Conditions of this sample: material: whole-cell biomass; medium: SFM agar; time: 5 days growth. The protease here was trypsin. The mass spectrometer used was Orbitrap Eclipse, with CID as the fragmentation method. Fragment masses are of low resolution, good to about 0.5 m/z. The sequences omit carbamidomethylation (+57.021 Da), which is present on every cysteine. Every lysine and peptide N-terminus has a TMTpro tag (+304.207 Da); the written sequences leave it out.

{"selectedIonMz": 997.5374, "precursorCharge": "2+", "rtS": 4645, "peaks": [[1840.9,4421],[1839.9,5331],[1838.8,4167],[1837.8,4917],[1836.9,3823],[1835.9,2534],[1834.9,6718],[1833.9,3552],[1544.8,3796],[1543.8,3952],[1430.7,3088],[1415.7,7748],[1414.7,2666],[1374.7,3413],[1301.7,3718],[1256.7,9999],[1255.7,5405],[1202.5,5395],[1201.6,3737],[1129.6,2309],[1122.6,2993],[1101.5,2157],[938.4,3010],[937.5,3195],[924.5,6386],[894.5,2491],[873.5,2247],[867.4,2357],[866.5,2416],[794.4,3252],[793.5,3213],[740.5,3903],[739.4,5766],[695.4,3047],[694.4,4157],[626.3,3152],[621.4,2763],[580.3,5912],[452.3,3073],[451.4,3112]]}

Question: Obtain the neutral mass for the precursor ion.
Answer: Neutral mass = 2 × (m/z − 1.00728) = 1993.060 Da.

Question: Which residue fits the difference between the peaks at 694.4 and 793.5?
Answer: Gap: 99.1 | Match: valine (V) | Residue mass: 99.1

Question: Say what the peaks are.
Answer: 580.3 is y2; 694.4 is b3; 695.4 is y3; 793.5 is b4; 866.5 is y5; 894.5 is b5; 937.5 is y6; 1201.6 is y8; 1414.7 is b10

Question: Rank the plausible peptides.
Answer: FLEVTYANGDKE (confident, 99%)